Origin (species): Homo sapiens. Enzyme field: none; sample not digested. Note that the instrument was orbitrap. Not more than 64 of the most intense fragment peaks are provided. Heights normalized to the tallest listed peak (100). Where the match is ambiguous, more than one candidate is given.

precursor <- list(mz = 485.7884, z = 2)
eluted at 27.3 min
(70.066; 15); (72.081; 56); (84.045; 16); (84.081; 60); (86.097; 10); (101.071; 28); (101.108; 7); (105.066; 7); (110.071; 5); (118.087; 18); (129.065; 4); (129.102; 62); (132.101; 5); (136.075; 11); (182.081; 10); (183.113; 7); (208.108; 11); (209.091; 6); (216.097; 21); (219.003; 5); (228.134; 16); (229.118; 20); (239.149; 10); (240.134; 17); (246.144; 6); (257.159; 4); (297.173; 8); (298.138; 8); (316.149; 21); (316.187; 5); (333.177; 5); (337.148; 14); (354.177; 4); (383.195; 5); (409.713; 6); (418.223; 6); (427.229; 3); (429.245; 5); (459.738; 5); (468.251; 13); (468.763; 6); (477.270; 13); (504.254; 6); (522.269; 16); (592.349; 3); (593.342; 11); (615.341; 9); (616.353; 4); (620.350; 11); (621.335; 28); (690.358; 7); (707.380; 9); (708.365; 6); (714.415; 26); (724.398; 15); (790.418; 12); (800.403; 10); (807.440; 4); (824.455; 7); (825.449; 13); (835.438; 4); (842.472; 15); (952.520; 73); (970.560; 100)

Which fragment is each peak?
132.101 y1
316.187 y3
615.341 y6
714.415 y7
842.472 y8
257.159 b2
824.455 y8-H2O
825.449 y8-NH3
239.149 b2-H2O
240.134 b2-NH3
101.108 a1
477.270 precursor-NH3^2+
970.560 precursor
70.066 imm. P
72.081 imm. V
84.045 imm. Q-NH3
84.081 imm. K-NH3
86.097 imm. L/I
101.071 imm. Q

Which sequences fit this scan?
KQVKNGPSL
Chance of being right: 99%
Close rivals: none

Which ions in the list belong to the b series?
b2.

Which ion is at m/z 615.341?
The signal at m/z 615.341 is annotated y6: the last 6 residues (KNGPSL), charge 1+.

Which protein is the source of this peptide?
Regulation of nuclear pre-mRNA domain-containing protein 2 (RPRD2, Q5VT52), residues 259 to 267.

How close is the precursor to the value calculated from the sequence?
The m/z calculates to 485.7876, so the error is +1.6 ppm.